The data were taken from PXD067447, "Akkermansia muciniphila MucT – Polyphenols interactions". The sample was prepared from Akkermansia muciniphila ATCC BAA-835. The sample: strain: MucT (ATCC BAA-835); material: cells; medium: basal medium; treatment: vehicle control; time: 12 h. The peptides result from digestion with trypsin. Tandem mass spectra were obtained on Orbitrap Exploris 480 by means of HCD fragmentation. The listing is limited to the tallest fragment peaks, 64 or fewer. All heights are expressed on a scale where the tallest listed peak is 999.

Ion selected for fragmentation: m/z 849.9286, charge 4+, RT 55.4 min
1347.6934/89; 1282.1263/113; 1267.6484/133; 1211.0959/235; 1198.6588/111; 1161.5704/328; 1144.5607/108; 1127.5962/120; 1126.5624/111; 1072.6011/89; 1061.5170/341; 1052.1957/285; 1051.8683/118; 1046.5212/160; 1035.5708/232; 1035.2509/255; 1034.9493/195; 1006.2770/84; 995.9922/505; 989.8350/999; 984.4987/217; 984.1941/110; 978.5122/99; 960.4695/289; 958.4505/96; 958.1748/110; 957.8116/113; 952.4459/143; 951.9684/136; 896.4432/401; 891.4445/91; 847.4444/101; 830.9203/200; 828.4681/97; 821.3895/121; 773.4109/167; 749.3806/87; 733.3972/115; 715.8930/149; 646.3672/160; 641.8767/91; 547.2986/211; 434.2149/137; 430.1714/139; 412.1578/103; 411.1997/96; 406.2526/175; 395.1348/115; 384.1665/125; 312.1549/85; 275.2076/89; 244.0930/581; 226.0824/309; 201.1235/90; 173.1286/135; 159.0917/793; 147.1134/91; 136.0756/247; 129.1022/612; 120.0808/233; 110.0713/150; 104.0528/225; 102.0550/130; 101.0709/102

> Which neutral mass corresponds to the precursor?
3395.685 Da, the result of (m/z minus 1.00728) times 4.

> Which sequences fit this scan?
ENWPGAAHLVSIMAQMDDNIARQVVEDMKK [0.90]

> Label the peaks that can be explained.
101.07 is immonium Q; 102.06 is a1; 104.05 is immonium M; 110.07 is immonium H; 129.10 is y1-H2O; 147.11 is y1; 159.09 is immonium W; 173.13 is SI-CO internal; 201.12 is SI internal; 226.08 is b2-H2O; 244.09 is b2; 275.21 is y2; 406.25 is y3; 412.16 is b3-H2O; 430.17 is b3; 434.21 is PGAAH internal; 547.30 is PGAAHL internal; 715.89 is y12++; 749.38 is y6; 773.41 is y13++; 830.92 is y14++; 896.44 is y15++; 951.97 is y16-NH3++; 958.45 is b9-H2O; 960.47 is y16++; 989.84 is y27+++; 995.99 is y17++; 1051.87 is y28+++; 1052.20 is y28+++ iso1; 1061.52 is y18++; 1144.56 is b11-H2O; 1161.57 is y20++; 1211.10 is b22++; 1267.65 is y22++